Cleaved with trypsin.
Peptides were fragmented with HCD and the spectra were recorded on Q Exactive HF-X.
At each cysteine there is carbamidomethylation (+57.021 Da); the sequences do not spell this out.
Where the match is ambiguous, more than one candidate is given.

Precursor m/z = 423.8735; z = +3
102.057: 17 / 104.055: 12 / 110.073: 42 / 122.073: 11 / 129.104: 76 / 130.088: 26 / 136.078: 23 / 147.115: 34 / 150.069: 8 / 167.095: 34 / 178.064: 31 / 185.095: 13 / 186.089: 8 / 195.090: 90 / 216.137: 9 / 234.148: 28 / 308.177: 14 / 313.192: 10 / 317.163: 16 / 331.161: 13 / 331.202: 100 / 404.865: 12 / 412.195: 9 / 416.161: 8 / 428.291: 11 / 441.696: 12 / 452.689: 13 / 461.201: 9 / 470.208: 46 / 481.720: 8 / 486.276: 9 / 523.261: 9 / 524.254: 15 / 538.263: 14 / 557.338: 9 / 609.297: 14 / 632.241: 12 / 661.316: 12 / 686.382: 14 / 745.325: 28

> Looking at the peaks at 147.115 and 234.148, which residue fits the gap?
The spacing comes out at 87.033. That corresponds to serine (S), residue mass 87.032.

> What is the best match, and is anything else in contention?
GHLTDHYDPSK (very strong)

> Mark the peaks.
y3 at 331.20, b2 at 195.09, y1-18 at 129.10, b8(2+) at 470.21, imm(H) at 110.07, y1 at 147.12, a2 at 167.10, y2 at 234.15, y1-17 at 130.09, imm(Y) at 136.08, b5 at 524.25, y9(2+) at 538.26, y5 at 609.30, b3 at 308.18, b6(2+) at 331.16, internal-PS at 185.10, b6 at 661.32, y10(3+) at 404.87, y3-18 at 313.19, b8-18(2+) at 461.20, y2-18 at 216.14, y8(2+) at 481.72, internal-DHY at 416.16